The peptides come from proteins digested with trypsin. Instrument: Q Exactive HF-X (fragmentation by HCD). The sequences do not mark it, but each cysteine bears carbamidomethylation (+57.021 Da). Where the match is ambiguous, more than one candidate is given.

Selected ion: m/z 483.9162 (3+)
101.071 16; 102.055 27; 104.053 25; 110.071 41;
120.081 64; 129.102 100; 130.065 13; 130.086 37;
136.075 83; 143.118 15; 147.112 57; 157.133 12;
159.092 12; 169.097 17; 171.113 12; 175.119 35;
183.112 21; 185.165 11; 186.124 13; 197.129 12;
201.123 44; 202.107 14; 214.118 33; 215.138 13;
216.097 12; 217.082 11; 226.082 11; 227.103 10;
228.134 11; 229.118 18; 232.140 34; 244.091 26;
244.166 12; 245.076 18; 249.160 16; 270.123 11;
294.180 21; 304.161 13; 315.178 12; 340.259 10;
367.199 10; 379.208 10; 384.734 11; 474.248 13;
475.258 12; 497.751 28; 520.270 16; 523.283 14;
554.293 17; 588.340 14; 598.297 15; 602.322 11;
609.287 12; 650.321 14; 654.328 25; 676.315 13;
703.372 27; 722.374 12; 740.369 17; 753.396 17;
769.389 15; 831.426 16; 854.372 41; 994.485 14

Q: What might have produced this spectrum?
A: VNELYQDLKDGR, near certain, 99%

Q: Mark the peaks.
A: Imm-Q (101.071), Imm-E (102.055), Imm-Y (136.075), y1 (175.119), a2 (186.124), b2 (214.118), y2 (232.140), y4 (475.258), y8 2+ (497.751), y9 2+ (554.293), y5 (588.340), y6 (703.372), y7 (831.426), y8 (994.485)

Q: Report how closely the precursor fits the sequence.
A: Referenced to the computed m/z of 483.9159, the error is +0.6 ppm.

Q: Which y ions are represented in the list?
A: y1, y2, y4, y5, y6, y7, y8 and y9.

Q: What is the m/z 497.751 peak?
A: m/z 497.751 is y8 2+: the last 8 residues (YQDLKDGR), charge 2+.